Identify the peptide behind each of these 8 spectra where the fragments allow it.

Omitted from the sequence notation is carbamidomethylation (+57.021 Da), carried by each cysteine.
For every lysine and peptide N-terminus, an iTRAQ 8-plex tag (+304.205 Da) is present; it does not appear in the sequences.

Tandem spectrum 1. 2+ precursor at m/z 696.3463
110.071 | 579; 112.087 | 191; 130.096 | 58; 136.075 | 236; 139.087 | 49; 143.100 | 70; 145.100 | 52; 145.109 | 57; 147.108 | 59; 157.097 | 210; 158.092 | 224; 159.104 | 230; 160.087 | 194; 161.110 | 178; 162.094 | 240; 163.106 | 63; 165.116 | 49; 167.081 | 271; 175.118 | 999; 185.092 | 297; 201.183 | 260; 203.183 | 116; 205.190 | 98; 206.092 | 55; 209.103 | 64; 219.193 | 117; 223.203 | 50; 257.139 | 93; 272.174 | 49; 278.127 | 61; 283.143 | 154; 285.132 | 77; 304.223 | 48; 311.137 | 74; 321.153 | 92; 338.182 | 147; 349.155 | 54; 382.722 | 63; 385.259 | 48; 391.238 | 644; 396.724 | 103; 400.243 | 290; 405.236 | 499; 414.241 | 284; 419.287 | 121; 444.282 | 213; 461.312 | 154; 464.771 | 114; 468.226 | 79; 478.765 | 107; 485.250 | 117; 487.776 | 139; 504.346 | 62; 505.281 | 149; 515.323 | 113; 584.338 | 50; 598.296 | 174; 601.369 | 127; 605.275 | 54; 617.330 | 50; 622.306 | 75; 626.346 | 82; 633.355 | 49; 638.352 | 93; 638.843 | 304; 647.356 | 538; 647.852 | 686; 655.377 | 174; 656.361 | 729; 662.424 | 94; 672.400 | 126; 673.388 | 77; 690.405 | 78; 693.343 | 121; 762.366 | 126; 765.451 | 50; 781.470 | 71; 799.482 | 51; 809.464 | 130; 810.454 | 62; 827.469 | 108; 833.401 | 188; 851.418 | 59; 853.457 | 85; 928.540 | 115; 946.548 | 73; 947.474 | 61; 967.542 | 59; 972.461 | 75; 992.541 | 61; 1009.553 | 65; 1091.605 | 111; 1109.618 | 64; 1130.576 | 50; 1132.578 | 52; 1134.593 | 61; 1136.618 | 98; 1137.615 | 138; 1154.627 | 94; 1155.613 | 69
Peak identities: 175.118 y1 +R | 338.182 y2 +Y | 485.250 y3 +F | 622.306 y4 +H | 693.343 y5 +A | 461.312 b1 +R | 158.092 y1-NH3 | 321.153 y2-NH3 | 468.226 y3-NH3 | 605.275 y4-NH3 | 762.366 y6-H3PO4 | 833.401 y7-H3PO4 | 515.323 b2-NH3 | 601.369 b3-H3PO4 | 809.464 b5-H3PO4 | 405.236 b5-H3PO4^2+ | 478.765 b6-H3PO4^2+ | 647.356 precursor-H3PO4^2+ | 110.071 Imm-H | 112.087 Imm-R-NH3 | 136.075 Imm-Y | 647.852 precursor-H3PO4^2+ M+1 | 810.454 b5-H3PO4 M+1
Top hit: RAS[Phospho]AHFYR - secure, 99%

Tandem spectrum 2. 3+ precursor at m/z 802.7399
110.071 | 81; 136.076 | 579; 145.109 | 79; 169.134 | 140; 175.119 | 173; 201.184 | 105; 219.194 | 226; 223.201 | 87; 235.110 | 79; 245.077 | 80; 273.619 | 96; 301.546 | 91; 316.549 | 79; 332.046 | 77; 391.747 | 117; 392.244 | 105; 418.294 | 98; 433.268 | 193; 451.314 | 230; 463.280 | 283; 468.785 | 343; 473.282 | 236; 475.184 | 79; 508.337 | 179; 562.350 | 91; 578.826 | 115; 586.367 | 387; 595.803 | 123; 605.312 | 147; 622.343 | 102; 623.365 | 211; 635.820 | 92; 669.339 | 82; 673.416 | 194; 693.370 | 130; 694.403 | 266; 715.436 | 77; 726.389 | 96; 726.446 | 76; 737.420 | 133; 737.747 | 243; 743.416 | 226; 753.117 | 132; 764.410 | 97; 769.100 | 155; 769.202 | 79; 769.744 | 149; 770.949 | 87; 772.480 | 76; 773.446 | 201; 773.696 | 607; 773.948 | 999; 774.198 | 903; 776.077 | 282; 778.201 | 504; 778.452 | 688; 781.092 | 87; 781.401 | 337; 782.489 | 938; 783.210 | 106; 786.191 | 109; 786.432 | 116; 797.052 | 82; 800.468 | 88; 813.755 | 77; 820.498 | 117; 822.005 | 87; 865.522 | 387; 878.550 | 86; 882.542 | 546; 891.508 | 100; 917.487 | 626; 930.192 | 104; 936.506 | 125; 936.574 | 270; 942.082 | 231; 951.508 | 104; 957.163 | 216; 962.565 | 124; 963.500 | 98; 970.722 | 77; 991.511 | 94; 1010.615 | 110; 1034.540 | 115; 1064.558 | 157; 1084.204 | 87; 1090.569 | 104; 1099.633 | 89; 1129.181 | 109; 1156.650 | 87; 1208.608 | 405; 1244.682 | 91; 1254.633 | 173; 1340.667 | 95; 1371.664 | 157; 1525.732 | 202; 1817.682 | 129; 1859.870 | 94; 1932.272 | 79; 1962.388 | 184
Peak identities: 175.119 y1 +R | 473.282 y4 +GQI | 586.367 y5 +L | 782.489 y7 +PV | 391.747 y7^2+ | 963.500 y8 +T[Phospho] | 1034.540 y9 +A | 1254.633 y11 +GY | 392.244 b1 +S | 463.280 b2 +A | 673.416 b4 +PI | 917.487 b6 +ED | 1064.558 b7 +F | 1208.608 b9 +SG | 1371.664 b10 +Y | 865.522 y8-H3PO4 | 433.268 y8-H3PO4^2+ | 468.785 y9-H3PO4^2+ | 1099.633 y10-H3PO4 | 1156.650 y11-H3PO4 | 578.826 y11-H3PO4^2+ | 622.343 y12-H3PO4^2+ | 1525.732 b12-H3PO4 | 769.744 precursor-H3PO4^3+ | 136.076 Imm-Y
Top hit: SAPIEDFSGYAT[Phospho]PVLGQIR via the M+1 peak - secure, 99%

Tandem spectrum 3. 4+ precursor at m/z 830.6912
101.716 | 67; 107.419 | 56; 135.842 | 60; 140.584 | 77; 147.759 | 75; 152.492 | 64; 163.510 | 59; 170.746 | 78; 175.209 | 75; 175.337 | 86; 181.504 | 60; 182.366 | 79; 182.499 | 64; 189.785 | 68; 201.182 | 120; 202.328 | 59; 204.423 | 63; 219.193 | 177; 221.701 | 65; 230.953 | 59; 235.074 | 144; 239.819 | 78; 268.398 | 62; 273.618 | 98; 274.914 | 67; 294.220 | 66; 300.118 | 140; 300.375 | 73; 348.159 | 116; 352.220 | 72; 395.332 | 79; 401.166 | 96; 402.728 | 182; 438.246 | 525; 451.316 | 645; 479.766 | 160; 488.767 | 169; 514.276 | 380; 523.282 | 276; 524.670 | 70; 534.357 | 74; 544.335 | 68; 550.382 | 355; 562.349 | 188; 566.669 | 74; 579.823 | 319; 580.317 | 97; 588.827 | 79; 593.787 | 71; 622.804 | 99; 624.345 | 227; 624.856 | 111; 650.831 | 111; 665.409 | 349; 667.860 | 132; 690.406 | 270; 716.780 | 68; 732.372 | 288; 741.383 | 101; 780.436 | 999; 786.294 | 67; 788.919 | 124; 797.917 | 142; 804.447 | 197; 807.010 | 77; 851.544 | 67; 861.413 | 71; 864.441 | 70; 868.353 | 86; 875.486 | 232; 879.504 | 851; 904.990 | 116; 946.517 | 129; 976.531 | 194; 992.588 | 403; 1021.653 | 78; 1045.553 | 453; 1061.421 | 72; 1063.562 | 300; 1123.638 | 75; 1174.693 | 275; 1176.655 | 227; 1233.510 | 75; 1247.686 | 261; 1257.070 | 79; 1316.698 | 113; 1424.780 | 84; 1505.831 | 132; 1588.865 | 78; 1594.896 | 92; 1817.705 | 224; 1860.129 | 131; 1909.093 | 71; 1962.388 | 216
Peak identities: none
Top hit: none found

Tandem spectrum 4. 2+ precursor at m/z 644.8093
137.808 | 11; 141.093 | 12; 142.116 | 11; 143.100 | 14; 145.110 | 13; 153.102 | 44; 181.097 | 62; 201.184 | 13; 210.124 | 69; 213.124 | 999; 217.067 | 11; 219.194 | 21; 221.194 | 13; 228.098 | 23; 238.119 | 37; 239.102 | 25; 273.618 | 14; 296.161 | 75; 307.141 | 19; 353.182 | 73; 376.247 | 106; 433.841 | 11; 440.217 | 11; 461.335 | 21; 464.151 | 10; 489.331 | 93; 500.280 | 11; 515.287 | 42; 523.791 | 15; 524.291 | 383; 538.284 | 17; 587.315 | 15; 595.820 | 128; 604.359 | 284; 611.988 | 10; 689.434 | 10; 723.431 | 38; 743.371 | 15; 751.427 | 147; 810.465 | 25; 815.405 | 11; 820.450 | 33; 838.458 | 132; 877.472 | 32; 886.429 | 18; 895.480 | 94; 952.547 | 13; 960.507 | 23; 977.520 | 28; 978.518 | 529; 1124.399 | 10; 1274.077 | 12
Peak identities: 213.124 y2 +PP | 376.247 b1 +A | 489.331 b2 +L | 604.359 b3 +D | 751.427 b4 +F | 838.458 b5 +S | 895.480 b6 +G | 296.161 y3-H3PO4 | 353.182 y4-H3PO4 | 820.450 b5-H2O | 877.472 b6-H2O | 978.518 b7-H3PO4 | 461.335 a2 | 723.431 a4 | 810.465 a5 | 595.820 precursor-H3PO4^2+
Top hit: ALDFSGT[Phospho]PP - secure, 99%

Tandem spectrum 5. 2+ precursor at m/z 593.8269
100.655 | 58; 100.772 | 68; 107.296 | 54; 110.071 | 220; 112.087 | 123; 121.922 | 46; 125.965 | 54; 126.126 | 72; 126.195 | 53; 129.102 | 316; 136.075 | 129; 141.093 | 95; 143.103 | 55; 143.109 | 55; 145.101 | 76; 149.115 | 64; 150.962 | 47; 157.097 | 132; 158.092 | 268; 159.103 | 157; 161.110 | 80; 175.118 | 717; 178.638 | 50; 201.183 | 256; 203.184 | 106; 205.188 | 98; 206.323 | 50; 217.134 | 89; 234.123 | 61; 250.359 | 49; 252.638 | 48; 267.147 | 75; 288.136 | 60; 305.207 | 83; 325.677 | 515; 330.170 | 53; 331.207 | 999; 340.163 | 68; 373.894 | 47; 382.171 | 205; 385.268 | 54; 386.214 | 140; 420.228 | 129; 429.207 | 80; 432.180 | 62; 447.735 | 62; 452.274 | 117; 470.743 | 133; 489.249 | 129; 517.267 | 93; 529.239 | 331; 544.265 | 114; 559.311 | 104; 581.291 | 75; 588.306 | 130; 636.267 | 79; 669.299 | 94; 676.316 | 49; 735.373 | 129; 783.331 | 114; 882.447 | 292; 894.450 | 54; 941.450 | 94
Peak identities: 175.118 y1 +R | 331.207 y3 +GV | 517.267 y5 +AD | 588.306 y6 +A | 735.373 y7 +F | 452.274 b1 +F | 158.092 y1-NH3 | 429.207 y4-NH3 | 112.087 Imm-R-NH3 | 305.207 tag ion
Top hit: FFAADGVR - secure, 99%

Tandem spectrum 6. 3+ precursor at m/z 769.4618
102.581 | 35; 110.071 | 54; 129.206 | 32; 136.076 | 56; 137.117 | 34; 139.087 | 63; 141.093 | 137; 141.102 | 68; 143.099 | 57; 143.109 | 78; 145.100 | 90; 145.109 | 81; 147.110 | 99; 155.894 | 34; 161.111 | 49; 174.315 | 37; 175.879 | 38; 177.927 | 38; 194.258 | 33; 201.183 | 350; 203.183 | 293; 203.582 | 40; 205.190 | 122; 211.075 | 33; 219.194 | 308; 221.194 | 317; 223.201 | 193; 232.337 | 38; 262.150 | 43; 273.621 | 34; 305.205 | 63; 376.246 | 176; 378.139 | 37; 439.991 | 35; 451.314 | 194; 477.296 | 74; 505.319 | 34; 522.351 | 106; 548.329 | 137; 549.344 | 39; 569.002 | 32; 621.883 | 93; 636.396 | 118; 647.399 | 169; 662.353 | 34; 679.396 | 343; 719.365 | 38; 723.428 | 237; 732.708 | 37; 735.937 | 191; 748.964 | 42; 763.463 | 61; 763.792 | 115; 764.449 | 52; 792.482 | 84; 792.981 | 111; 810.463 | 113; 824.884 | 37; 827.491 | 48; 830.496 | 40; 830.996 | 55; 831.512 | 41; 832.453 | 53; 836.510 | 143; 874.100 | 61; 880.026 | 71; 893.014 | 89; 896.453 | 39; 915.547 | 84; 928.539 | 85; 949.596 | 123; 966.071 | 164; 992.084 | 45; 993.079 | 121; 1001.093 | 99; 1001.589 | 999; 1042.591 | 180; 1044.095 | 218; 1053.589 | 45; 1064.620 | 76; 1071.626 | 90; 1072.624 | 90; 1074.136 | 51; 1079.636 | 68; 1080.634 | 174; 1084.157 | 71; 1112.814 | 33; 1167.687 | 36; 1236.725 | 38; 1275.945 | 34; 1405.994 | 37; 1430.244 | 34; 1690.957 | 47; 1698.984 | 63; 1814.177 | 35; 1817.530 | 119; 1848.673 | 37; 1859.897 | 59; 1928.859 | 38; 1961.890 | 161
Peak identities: 451.314 y1 +K | 522.351 y2 +A | 636.396 y3 +N | 723.428 y4 +S | 836.510 y5 +L | 949.596 y6 +L | 1064.620 y7 +D | 748.964 y8^2+ +K | 830.496 y9^2+ +Y | 880.026 y10^2+ +V | 915.547 y11^2+ +A | 966.071 y12^2+ +T | 376.246 b1 +A | 477.296 b2 +T | 548.329 b3 +A | 647.399 b4 +V | 810.463 b5 +Y | 621.883 b6^2+ +K | 679.396 b7^2+ +D | 735.937 b8^2+ +L | 792.482 b9^2+ +L | 893.014 b11^2+ +SN | 928.539 b12^2+ +A | 827.491 b10-NH3^2+ | 763.463 precursor-H2O^3+ | 763.792 precursor-NH3^3+ | 136.076 Imm-Y | 792.981 b9^2+ M+1 | 830.996 y9^2+ M+1 | 831.512 y9^2+ M+2
Top hit: ATAVYKDLLSNAK - secure, 99%

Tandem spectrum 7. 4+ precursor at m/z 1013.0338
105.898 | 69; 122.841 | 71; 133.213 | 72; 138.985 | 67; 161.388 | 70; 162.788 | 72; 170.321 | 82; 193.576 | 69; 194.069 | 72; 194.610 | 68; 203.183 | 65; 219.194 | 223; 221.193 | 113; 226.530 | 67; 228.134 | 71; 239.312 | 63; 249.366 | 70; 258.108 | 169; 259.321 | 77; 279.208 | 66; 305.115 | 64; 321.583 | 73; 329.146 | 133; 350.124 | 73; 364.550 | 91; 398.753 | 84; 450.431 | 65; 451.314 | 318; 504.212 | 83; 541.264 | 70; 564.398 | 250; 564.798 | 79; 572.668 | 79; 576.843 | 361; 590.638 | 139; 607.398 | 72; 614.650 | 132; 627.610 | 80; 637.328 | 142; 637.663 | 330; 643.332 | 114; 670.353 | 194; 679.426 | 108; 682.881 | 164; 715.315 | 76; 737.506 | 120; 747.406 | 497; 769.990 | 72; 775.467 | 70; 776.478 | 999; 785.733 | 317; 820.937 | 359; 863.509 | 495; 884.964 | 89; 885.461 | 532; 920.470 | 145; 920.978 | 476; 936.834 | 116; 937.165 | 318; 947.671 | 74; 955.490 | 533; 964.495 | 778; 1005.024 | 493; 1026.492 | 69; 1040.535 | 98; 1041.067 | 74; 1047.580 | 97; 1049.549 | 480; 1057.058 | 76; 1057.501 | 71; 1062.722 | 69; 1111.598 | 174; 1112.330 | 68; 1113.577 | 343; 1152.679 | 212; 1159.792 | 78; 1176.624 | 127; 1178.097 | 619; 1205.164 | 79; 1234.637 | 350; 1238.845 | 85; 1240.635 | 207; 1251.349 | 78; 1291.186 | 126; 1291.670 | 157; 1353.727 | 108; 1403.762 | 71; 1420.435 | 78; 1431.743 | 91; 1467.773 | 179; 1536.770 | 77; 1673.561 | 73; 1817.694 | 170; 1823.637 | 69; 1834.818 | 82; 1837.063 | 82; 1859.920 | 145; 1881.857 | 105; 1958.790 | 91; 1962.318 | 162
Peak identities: 451.314 y1 +K | 564.398 y2 +L | 679.426 y3 +D | 776.478 y4 +P | 863.509 y5 +S | 1111.598 y7 +M[Oxidation]T | 1240.635 y8 +E | 1353.727 y9 +L | 1467.773 y10 +N | 737.506 b1 +K | 1152.679 b6 | 576.843 b6^2+ | 682.881 b8^2+ +PD | 747.406 b9^2+ +E | 820.937 b10^2+ +F | 885.461 b11^2+ +E | 920.978 b12^2+ +A | 964.495 b13^2+ +S | 1049.549 b15^2+ +VA | 1113.577 b16^2+ +Q | 1178.097 b17^2+ +E | 1234.637 b18^2+ +L | 1291.186 b19^2+ +L | 1176.624 y8-CH4SO | 1403.762 y10-CH4SO | 955.490 b13-H2O^2+ | 1005.024 b14-H2O^2+ | 1040.535 b15-H2O^2+ | 228.134 LN internal | 258.108 QE internal | 329.146 AQE internal | 504.212 NLEM[Oxidation] internal | 1291.670 b19^2+ M+1
Top hit: KSAGAEPDEFEASVAQELLNLEM[Oxidation]TSPDLK via the M+1 peak - secure, 98%

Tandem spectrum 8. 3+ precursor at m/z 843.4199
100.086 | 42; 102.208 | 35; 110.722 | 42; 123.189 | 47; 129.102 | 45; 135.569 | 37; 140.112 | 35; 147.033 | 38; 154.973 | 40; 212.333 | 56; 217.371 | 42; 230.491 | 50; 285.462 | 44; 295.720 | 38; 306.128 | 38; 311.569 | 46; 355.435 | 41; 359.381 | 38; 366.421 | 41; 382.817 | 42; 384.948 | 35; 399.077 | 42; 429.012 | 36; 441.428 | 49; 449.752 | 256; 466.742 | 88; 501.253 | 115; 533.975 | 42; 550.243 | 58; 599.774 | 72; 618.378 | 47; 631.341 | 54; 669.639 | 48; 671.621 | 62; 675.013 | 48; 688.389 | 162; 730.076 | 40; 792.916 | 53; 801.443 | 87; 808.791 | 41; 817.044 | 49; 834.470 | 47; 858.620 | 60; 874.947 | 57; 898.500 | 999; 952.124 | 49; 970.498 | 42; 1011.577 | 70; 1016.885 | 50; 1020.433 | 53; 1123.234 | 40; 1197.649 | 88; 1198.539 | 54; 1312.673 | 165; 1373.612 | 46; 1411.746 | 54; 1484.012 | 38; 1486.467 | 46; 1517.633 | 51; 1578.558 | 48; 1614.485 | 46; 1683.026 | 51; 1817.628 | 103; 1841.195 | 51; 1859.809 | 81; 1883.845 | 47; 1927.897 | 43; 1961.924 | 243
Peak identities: none
Top hit: unknown

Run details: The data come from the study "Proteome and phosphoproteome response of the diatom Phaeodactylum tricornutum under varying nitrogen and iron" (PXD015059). Biological source: Phaeodactylum tricornutum. MS instrument: LTQ Orbitrap Velos.